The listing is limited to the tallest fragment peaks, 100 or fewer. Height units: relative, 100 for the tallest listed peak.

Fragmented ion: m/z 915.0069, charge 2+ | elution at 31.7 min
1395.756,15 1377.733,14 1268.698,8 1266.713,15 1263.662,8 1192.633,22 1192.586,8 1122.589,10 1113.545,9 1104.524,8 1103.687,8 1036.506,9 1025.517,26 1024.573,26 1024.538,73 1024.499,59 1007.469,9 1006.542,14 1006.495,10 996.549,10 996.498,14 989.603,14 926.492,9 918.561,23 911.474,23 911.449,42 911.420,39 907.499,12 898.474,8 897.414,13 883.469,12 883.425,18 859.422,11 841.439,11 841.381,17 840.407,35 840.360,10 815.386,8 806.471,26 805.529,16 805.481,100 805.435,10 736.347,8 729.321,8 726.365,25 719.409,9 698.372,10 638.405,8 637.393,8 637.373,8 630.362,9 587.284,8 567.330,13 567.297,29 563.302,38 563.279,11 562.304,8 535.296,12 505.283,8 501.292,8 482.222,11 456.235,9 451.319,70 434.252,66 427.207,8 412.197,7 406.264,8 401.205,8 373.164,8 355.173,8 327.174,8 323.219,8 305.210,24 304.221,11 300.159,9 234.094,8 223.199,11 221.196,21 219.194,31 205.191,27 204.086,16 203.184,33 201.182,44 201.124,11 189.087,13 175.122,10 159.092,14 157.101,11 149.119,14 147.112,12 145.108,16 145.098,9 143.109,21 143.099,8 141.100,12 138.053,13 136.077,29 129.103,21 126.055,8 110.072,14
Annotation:
451.319: y1 +K(itraq8)
637.393: y2 +W
805.481: y4 +PA
918.561: y5 +L
989.603: y6 +A
1266.713: y8 +YN
1395.756: y9 +E
698.372: y9(2+)
434.252: b1 +(itraq8)-E
563.302: b2 +E
726.365: b3 +Y
840.407: b4 +N
911.449: b5 +A
1024.538: b6 +L
1192.633: b8 +PA
1377.733: y9-H2O
1006.495: b6-H2O
406.264: a1
535.296: a2
355.173: int(PAW)
136.077: immonium Y
159.092: immonium W
305.210: whole tag
Suggested sequence: (itraq8)-EEYNALPAWK(itraq8)
How sure: very high, 99%
Formula: C71[13C]14H129N19[15N]2O23
Monoisotopic mass: 1827.9981 Da
Precursor error: +0.6 ppm
Cleavages seen: 8 of 9
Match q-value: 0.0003
Measured neutral mass: 1827.999 Da
Stretches of unproven order: P7-A8

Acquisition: This one is from Felis catus. The peptides come from proteins digested with trypsin. What were the spectra measured on? TripleTOF 5600.